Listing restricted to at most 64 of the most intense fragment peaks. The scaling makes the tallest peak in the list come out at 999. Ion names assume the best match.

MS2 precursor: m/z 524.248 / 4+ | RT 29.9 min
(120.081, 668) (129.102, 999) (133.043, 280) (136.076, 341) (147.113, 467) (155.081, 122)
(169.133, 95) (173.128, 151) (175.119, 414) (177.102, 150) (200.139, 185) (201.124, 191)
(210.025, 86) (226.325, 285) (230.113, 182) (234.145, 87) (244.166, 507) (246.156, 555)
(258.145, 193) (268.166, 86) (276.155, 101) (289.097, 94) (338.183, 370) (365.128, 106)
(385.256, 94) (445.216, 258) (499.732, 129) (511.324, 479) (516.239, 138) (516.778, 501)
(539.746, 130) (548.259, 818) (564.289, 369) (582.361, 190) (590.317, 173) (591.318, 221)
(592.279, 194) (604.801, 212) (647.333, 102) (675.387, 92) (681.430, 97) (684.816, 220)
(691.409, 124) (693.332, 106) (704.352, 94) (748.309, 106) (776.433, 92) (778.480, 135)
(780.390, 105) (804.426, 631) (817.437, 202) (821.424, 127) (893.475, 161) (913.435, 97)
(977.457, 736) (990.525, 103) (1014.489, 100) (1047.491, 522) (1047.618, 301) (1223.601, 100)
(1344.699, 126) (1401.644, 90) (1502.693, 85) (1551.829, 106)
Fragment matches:
| m/z | ion |
|---|---|
| 129.102 | y1-H2O |
| 120.081 | immonium F |
| 1047.491 | parent++ |
| 147.113 | y1 |
| 564.289 | a5 |
| 133.043 | immonium C(cam) |
| 445.216 | b4 |
| 592.279 | b5 |
| 258.145 | y2-H2O |
| 590.317 | y5 |
| 693.332 | b6 |
| 647.333 | y6 |
| 276.155 | y2 |
| 1014.489 | y9 |
| 1223.601 | y11-H2O |
| 913.435 | y8 |
| 1401.644 | y12 |
| 1502.693 | y13 |
Peptide matches:
#1 SRNSFTC[Carbamidomethyl]QVTHEGNTVEK - 99%
Modifications: carbamidomethylation on C7; Calculated mass: 2092.9596 Da; Intensity explained: 32%; Backbone bonds with an ion: 9 of 17; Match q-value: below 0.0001; Precursor neutral mass: 2092.963 Da; Order not shown by the fragments: S1-S4, C7-V9, H11-E12, N14-V16
Probably co-isolated: EPHKDQGPVAPGLPK, 3+, precursor 523.95. Ions: y2 244.166, y5 511.324, y6 582.361, y7 681.430, y8 778.480

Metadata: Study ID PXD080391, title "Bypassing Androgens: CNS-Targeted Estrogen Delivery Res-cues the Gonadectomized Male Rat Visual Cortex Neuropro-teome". Organism of origin: Rattus norvegicus. Sample conditions: strain: Brown Norway; material: visual cortex. The digesting enzyme was trypsin. Data were collected on Orbitrap Exploris 480.